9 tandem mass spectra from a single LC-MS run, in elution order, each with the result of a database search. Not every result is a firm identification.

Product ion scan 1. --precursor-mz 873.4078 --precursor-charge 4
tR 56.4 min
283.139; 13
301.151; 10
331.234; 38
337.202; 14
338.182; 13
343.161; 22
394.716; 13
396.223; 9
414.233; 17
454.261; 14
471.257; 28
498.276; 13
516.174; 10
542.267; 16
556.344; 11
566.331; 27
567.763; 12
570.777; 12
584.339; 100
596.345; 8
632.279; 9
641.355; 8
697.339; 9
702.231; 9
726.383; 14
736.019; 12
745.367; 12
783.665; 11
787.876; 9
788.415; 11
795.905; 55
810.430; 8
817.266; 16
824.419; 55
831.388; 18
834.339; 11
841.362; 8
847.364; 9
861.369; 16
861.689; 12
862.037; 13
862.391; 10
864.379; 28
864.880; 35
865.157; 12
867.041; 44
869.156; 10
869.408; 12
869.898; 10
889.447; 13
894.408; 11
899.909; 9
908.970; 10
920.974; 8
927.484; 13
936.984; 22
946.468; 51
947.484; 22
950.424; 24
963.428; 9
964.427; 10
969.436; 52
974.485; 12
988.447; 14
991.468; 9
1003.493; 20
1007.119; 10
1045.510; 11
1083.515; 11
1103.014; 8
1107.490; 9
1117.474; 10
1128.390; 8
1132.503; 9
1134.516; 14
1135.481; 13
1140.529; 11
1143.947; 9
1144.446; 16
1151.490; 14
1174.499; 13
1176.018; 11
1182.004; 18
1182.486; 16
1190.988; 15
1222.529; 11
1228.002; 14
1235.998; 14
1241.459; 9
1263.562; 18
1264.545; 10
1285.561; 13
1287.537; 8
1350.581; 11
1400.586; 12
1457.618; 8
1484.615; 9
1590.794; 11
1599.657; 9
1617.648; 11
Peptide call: AVGDKLPEC[Carbamidomethyl]EADDGC[Carbamidomethyl]PK[Carboxymethyl]PPEIAHGYVEHSVR
Probability correct: 75%
What each peak is: 584.339 b6; 795.905 y14 2+; 946.468 y8; 471.257 b5; 566.331 b6-H2O; 343.161 b4; 414.233 int. GDKL; 542.267 y9 2+; 454.261 int. DKLP; 726.383 y6; 1285.561 b12; 498.276 y4; 889.447 y7; 1400.586 b13; 869.408 precursor-NH3 4+ 13C; 736.019 y19 3+; 1617.648 b15; 894.408 y23 3+; 1140.529 y30 3+; 1590.794 y14; 1083.515 y9; 556.344 a6; 1264.545 b23-NH3 2+; 869.156 precursor-NH3 4+; 516.174 int. PEC[Carbamidomethyl]E; 301.151 int. GDK; 1599.657 b15-H2O; 1107.490 y29 3+; 810.430 b8; 1457.618 b14

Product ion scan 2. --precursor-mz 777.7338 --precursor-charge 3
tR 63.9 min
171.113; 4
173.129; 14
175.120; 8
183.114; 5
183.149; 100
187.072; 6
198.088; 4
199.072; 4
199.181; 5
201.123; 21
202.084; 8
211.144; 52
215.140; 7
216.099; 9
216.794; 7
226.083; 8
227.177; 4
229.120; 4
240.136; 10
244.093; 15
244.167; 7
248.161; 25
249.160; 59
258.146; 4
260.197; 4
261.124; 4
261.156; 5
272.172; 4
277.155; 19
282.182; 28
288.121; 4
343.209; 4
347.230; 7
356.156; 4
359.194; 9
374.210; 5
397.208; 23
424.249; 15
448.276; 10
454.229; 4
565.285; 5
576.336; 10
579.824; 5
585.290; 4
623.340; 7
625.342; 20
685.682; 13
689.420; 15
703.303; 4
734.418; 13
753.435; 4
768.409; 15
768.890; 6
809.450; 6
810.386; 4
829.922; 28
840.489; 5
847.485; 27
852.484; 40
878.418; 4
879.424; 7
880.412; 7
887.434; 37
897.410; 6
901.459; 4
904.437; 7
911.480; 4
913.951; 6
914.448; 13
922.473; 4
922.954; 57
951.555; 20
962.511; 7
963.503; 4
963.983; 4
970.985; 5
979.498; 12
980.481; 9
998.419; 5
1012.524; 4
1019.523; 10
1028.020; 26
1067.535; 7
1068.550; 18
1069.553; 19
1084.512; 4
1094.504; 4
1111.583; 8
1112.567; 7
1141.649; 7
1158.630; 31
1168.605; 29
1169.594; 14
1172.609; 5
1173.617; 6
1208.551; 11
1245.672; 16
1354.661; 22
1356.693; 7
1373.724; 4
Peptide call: unknown

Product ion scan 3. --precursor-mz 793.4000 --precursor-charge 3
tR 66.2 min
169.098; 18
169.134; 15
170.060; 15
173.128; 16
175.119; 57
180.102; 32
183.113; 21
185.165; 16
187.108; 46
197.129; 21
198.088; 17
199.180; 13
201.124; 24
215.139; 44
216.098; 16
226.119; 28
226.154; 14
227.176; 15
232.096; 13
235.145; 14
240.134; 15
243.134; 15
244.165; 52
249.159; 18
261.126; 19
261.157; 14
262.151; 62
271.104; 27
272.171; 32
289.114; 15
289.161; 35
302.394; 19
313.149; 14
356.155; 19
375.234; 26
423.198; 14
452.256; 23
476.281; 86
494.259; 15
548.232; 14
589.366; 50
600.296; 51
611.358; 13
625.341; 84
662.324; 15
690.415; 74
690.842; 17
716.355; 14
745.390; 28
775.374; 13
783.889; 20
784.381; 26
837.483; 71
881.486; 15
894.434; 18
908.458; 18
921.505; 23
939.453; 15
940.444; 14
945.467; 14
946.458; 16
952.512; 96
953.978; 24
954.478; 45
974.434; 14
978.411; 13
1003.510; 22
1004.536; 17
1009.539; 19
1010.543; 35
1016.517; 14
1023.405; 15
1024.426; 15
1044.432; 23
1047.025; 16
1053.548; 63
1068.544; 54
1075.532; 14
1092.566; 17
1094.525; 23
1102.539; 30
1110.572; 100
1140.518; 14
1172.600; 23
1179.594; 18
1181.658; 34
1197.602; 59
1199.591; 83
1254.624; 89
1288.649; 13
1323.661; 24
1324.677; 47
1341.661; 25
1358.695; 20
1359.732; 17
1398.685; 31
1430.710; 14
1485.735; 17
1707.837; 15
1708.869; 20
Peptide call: [Delta:H(2)C(2)]-ASQSVSSYLAWYQQKPGQAPR
Probability correct: 30%
What each peak is: 625.341 y6; 175.119 y1; 272.171 y2; 1102.539 b20 2+; 1341.661 y11-NH3; 1358.695 y11; 881.486 y8; 313.149 b3; 945.467 b17-H2O 2+

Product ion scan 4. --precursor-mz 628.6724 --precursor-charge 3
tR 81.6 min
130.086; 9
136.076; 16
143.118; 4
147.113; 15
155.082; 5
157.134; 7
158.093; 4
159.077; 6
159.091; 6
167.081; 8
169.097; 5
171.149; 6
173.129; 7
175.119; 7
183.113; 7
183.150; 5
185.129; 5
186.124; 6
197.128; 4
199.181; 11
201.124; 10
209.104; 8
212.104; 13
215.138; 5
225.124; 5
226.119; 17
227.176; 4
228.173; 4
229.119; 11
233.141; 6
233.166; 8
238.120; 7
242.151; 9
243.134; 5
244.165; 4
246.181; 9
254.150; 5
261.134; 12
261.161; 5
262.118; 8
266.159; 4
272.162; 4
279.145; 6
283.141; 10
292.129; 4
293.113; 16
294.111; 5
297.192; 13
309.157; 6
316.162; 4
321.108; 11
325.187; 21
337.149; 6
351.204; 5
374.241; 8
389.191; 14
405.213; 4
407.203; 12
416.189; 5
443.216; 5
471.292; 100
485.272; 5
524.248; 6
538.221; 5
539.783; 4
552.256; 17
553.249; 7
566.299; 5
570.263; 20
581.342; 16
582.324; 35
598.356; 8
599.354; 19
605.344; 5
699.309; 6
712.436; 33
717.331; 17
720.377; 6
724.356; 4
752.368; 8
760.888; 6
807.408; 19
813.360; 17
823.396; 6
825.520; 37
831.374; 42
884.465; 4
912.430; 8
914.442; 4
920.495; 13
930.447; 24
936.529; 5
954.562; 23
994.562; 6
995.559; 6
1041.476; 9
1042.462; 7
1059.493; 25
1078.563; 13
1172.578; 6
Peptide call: [Acetyl]-VHQYFNVELIQPGAVK
Probability correct: 85%
Chemical formula: C88H134N22O24
What each peak is: 471.292 y5; 831.374 b6; 825.520 y8; 582.324 y6-NH3; 712.436 y7; 1059.493 b8; 930.447 b7; 954.562 y9; 325.187 int. PGAV; 570.263 b4; 599.354 y6; 552.256 b4-H2O; 717.331 b5; 813.360 b6-H2O; 226.119 int. QP; 136.076 imm. Y; 147.113 y1; 389.191 b3-H2O; 407.203 b3; 261.134 b2-H2O; 199.181 int. LI-CO; 229.119 int. VE; 283.141 int. QPG; 201.124 int. VE-CO; 130.086 y1-NH3; 1041.476 b8-H2O; 246.181 y2; 242.151 int. IQ; 374.241 y4; 912.430 b7-H2O; 262.118 int. FN; 1042.462 b8-NH3; 524.248 int. YFNV; 279.145 b2; 1172.578 b9; 416.189 b6 2+; 215.138 int. EL-CO; 243.134 int. EL; 155.082 int. PG; 225.124 int. EL-H2O; 292.129 int. QY; 228.173 y2-H2O; 227.176 int. LI

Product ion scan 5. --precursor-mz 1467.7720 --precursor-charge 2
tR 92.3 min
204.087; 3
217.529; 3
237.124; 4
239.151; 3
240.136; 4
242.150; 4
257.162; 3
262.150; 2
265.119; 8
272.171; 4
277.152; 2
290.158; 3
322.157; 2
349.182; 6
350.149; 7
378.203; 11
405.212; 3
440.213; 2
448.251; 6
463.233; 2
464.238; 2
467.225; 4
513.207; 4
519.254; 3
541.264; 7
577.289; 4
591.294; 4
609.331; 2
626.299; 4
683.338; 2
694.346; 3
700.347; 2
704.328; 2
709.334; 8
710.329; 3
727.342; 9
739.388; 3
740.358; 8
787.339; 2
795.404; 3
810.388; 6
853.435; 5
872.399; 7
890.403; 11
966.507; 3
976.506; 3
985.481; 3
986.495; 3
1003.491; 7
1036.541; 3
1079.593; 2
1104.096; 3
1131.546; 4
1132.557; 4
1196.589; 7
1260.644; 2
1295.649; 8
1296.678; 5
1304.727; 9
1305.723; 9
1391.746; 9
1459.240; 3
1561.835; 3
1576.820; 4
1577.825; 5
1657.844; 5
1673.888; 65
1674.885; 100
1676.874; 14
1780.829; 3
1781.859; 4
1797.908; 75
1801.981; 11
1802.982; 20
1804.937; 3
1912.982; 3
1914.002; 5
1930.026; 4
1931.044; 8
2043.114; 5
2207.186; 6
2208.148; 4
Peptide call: TYLYWYLQKPGQSPQLLIYEVSSR via the M+2 peak
Probability correct: 98%
Chemical formula: C139H206N32O38
What each peak is: 1674.885 y15 13C; 1673.888 y15; 1802.982 y16 13C; 378.203 b3; 1801.981 y16; 890.403 b6; 1305.723 y11 13C; 1304.727 y11; 727.342 b5; 1391.746 y12; 709.334 b5-H2O; 740.358 y6; 1931.044 y17 13C; 265.119 b2; 1003.491 b7; 541.264 b4; 872.399 b6-H2O; 448.251 y4; 349.182 y3; 1577.825 y14 13C; 853.435 y7; 2043.114 y18; 626.299 int. YLYW; 1132.557 b8 13C; 1131.546 b8; 467.225 int. PGQSP; 591.294 int. WYLQ; 237.124 a2; 1930.026 y17; 1576.820 y14; 577.289 y5; 1912.982 y17-NH3; 405.212 int. YLQ; 985.481 b7-H2O; 966.507 y8; 463.233 int. LYW; 262.150 y2; 440.213 int. YLY; 1079.593 y9

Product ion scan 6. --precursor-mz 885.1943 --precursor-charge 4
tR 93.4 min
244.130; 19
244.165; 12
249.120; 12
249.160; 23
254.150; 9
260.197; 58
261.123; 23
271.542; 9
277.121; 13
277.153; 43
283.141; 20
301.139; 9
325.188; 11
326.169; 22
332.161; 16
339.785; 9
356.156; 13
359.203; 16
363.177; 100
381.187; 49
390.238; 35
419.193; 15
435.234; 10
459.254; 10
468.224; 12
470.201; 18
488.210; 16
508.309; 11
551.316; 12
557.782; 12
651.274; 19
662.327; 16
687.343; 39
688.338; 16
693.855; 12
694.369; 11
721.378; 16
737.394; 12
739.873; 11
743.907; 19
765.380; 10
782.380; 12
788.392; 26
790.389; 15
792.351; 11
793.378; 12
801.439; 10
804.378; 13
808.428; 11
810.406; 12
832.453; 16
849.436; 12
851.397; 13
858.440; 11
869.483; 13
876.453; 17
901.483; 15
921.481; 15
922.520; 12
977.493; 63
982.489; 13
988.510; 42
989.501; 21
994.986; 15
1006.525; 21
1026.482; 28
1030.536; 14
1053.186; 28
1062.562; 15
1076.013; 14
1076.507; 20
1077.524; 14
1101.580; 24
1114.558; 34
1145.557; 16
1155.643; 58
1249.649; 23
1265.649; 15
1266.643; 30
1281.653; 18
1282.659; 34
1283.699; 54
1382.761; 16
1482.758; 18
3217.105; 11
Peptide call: DKHPDLPLAVYHVSGEFAM[Oxidation]LWHGAQAGAFDLK via the M+1 peak
Probability correct: 80%
Not ruled out: DKHPDLPLAVYHVSGEFAMLW[Oxidation]HGAQAGAFDLK via the M+1 peak (10%)
What each peak is (best match): 363.177 b3-H2O; 977.493 y10; 260.197 y2; 381.187 b3; 1114.558 y11; 1026.482 y19 2+; 1249.649 b11; 326.169 int. PDL; 1076.507 y20 2+ 13C; 244.130 b2; 721.378 y7; 332.161 int. AM[Oxidation]L; 688.338 b6-H2O; 1076.013 y20 2+; 849.436 y8; 557.782 y11 2+; 693.855 b12 2+

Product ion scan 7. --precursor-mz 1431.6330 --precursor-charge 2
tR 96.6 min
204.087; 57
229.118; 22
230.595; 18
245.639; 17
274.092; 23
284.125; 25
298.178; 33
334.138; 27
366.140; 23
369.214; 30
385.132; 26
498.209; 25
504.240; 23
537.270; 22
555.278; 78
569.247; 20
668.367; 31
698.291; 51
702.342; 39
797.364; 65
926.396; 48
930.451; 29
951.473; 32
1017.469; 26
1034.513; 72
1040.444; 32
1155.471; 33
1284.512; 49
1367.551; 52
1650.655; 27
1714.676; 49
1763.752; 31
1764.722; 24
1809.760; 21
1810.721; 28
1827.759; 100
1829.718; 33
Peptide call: SHC[Carbamidomethyl]IAEVENDEM[Oxidation]PADLPSLAADFVES
Probability correct: 90%
Chemical formula: C120H184N30O47S2
What each peak is: 1827.759 b16; 555.278 int. PSLAAD; 797.364 b7; 1367.551 b12-CH4SO; 698.291 b6; 1714.676 b15; 1284.512 b11; 926.396 b8; 298.178 int. LPS; 1155.471 b10; 1040.444 b9; 1763.752 b16-CH4SO; 369.214 int. PSLA; 1810.721 b16-NH3; 334.138 int. ADF; 385.132 b3; 1017.469 y10-H2O; 284.125 int. PAD; 498.209 b4; 229.118 int. EV; 1809.760 b16-H2O; 569.247 b5

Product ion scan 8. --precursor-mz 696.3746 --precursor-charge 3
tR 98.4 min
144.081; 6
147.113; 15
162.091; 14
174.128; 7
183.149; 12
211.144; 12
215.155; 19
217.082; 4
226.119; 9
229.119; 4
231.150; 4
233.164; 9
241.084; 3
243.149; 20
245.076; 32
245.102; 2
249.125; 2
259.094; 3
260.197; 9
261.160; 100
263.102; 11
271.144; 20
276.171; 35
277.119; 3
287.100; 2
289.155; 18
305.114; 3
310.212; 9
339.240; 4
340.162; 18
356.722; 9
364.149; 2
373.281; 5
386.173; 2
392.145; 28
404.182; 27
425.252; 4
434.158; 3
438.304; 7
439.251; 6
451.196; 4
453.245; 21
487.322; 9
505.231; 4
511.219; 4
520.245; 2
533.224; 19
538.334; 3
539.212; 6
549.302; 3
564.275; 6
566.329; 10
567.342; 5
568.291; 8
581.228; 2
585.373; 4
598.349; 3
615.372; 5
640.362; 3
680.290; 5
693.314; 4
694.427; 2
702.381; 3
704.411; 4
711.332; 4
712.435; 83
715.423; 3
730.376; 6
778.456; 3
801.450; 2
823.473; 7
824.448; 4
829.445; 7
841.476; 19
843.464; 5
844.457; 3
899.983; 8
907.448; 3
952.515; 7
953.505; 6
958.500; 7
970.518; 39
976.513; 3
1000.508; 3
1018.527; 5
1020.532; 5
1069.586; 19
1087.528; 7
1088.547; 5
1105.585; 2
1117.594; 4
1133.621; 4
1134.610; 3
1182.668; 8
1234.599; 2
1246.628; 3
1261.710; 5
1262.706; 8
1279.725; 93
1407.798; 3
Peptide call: [Acetyl]-VFDEFKPLVEEPQNLIK
Probability correct: 85%
Chemical formula: C98H151N21O29
What each peak is: 261.160 a2; 1279.725 y11; 712.435 y6; 970.518 y8; 276.171 int. FK; 245.076 int. DE; 392.145 int. FDE; 404.182 b3; 453.245 int. PQNL; 271.144 b2-H2O; 841.476 y7; 533.224 b4; 1069.586 y9; 289.155 b2; 340.162 int. PQN; 147.113 y1; 183.149 int. PL-CO; 211.144 int. PL; 263.102 int. FD; 566.329 int. PQNLI; 310.212 int. PLV; 356.722 y6 2+; 226.119 int. PQ; 260.197 y2; 487.322 y4; 1262.706 y11-NH3; 1182.668 y10; 899.983 y15 2+; 438.304 int. KPLV; 823.473 y7-H2O; 952.515 y8-H2O; 539.212 int. FDEF; 439.251 int. PLVE; 1018.527 b8; 373.281 y3; 1261.710 y11-H2O; 680.290 b5; 339.240 int. KPL; 217.082 int. DE-CO; 704.411 y12 2+; 824.448 y7-NH3; 505.231 a4; 229.119 int. VE; 1117.594 b9; 277.119 int. EF; 640.362 y11 2+; 259.094 int. EE; 598.349 y5-NH3; 241.084 int. EE-H2O; 1000.508 b8-H2O; 1246.628 b10; 249.125 int. EF-CO; 386.173 b3-H2O

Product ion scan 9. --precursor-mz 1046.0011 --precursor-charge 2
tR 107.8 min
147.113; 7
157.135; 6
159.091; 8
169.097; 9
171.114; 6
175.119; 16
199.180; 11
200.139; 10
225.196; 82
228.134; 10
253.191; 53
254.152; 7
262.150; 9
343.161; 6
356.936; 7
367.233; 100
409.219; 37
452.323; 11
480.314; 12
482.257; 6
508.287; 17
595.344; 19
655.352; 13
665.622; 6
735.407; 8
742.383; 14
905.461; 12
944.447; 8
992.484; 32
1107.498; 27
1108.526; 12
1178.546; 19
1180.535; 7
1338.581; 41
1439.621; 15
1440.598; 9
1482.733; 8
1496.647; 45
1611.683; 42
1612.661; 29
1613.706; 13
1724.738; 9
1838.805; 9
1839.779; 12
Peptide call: [Delta:H(2)C(2)]-LLNLDGTC[Carbamidomethyl]ADSYSFVFSR
Probability correct: 85%
What each peak is: 367.233 b3; 225.196 a2; 253.191 b2; 1496.647 y13; 1611.683 y14; 1338.581 y11; 409.219 y3; 992.484 y8; 1107.498 y9; 1178.546 y10; 595.344 b5; 508.287 y4; 175.119 y1; 1439.621 y12; 742.383 y6; 655.352 y5; 480.314 b4; 905.461 y7; 452.323 a4; 228.134 int. LN; 200.139 int. LN-CO; 1838.805 y16; 262.150 y2; 1724.738 y15; 735.407 b7-H2O; 343.161 int. NLD

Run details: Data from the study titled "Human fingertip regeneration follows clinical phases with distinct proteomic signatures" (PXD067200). This sample is of Homo sapiens origin. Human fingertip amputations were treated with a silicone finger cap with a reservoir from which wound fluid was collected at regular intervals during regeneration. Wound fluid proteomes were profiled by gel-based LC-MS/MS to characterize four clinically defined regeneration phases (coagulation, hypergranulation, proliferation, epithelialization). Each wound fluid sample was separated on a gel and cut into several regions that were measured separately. The sample: material: wound fluid; clinical group: fingertip amputation wound; treatment: silicone finger cap. Digested with trypsin. Note that the instrument was Q Exactive HF.